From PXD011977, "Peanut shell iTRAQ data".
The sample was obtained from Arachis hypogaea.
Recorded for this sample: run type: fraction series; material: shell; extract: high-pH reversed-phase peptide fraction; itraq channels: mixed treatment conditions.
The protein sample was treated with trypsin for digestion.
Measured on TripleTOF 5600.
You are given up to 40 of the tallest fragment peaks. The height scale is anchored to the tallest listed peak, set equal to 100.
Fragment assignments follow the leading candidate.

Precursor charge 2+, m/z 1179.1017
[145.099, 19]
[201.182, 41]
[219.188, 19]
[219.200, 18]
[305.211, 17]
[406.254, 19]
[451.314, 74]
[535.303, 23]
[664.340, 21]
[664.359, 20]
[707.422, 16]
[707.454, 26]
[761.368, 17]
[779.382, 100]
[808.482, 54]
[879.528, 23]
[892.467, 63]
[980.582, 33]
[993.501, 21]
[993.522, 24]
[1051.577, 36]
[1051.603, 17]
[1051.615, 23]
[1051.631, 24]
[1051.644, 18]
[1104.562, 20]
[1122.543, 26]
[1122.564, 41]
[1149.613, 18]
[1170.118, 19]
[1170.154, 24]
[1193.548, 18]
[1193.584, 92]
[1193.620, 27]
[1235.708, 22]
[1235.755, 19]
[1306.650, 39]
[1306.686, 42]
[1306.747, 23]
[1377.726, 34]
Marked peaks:
tag ion 305.211
b1 406.254
y1 451.314
b2 535.303
b3 664.340
y4 707.422
b4-H2O 761.368
b4 779.382
y5 808.482
y6 879.528
b5 892.467
y7 980.582
b6 993.501
y8 1051.603
b7 1122.543
precursor-H2O++ 1170.118
b8 1193.584
y10 1235.708
b9 1306.686
b10 1377.726
Best match: [+304.2054]-TEEDLTEAIATATGAQK[+304.2054]
Est. probability: 0.99
PTMs: an iTRAQ 8-plex tag on the N-terminus and an iTRAQ 8-plex tag on K17
Chemical formula: C86[13C]14H169N25[15N]2O37
Cleavages seen: 14 of 16
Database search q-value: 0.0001
Order not fixed by the main ion series: G14-Q16